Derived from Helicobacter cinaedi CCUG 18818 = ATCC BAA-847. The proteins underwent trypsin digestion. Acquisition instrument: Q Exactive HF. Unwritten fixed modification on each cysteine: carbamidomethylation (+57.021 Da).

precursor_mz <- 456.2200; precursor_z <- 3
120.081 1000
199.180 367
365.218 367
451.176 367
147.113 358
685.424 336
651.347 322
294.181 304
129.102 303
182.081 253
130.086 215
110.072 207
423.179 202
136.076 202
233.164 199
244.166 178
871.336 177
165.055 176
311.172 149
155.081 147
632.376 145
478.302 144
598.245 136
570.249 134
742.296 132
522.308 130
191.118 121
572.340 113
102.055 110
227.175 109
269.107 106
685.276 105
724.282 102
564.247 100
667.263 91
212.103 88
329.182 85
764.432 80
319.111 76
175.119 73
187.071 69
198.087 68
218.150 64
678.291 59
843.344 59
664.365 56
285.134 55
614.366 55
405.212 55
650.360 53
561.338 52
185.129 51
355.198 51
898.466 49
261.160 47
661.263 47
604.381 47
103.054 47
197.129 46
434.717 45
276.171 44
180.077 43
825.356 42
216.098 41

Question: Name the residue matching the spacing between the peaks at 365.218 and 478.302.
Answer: The residue matching the gap of 113.084 is leucine or isoleucine (L/I), residue mass 113.084.

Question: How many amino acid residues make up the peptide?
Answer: The peptide is 12 residues long.

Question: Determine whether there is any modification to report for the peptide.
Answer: No, nothing to report.

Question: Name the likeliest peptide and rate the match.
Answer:
- EAMHFSGEIAFK (99%)

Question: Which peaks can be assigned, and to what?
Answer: 147.113 y1, 294.181 y2, 365.218 y3, 478.302 y4, 664.365 y6, 898.466 y8, 129.102 y1-H2O, 130.086 y1-NH3, 276.171 y2-H2O, 451.176 b4-H2O, 598.245 b5-H2O, 685.276 b6-H2O, 742.296 b7-H2O, 871.336 b8-H2O, 102.055 a1, 185.129 internal IA, 187.071 internal GE, 269.107 internal MH, 285.134 internal HF, 110.072 H immonium, 120.081 F immonium

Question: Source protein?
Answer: Alanine--tRNA ligase (alaS, A0AAI8QHM3), residues 447 to 458.

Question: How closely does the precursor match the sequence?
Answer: The calculated value is m/z 456.2202, and the resulting error is -0.4 ppm.

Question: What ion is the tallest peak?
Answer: The peak at m/z 120.081 belongs to F immonium, i.e. the immonium ion of phenylalanine.